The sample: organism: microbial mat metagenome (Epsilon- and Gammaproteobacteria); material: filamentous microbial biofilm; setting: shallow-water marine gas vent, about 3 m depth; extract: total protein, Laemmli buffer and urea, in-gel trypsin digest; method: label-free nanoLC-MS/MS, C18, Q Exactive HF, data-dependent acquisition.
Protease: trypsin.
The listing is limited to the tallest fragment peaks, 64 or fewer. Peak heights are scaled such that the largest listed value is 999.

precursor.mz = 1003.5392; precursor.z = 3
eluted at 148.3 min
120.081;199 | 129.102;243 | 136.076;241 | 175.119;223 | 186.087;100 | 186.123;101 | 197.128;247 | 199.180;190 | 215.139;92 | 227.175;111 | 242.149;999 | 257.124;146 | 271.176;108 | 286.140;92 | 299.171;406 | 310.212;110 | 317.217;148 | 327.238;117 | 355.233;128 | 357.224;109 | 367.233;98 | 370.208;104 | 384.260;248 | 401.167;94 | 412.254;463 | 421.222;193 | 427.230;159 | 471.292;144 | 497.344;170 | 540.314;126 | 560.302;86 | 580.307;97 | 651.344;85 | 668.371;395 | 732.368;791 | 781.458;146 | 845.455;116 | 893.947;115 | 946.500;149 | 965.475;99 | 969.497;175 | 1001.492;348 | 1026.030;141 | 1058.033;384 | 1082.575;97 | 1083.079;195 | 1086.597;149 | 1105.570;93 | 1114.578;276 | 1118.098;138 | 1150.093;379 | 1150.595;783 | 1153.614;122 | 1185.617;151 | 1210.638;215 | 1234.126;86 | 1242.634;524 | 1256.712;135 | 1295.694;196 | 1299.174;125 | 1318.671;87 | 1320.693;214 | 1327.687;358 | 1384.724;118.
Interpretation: GALIGINAAILSQTGGNHGIGFTIPVDM[Oxidation]VR, probability 99%
Mods: oxidation on M28 | Calculated mass: 3007.5913 Da | Backbone bonds with an ion: 17 of 29 | Measured neutral mass: 3007.596 Da | Stretches of unproven order: G1-L3, S12-Q13, T14-H18, G19-I20, G21-F22, P25-D27, M28-V29
Interpreted peaks: b3 (242.15); y6 (732.37); y10 (1150.60); y24++ (1242.63); b5 (412.25); int(INA) (299.17); y6-CH4SO (668.37); y20++ (1058.03); y22++ (1150.09); y26++ (1327.69); y19++ (1001.49); y21++ (1114.58); a5 (384.26); int(PV) (197.13); y1 (175.12); y24-CH4SO++ (1210.64); y12 (1320.69); imm. F (120.08); y26-CH4SO++ (1295.69); b23++ isotope (1083.08); y3 (421.22); int(LI-CO) (199.18); y19-CH4SO++ (969.50); y23++ (1185.62); y10-CH4SO (1086.60); y8 (946.50); b9 (781.46); int(NAA) (257.12); y20-CH4SO++ (1026.03); y22-CH4SO++ (1118.10); b4 (355.23); y25++ (1299.17); y23-CH4SO++ (1153.61); a4 (327.24); y7 (845.46); y17++ (893.95); int(LI) (227.18); int(IPV) (310.21); y3-CH4SO (357.22); int(INAA) (370.21); int(NA) (186.09); b23++ (1082.58); y21-H2O++ (1105.57); int(TI) (215.14); y26-H2O++ (1318.67); y24-NH3++ (1234.13)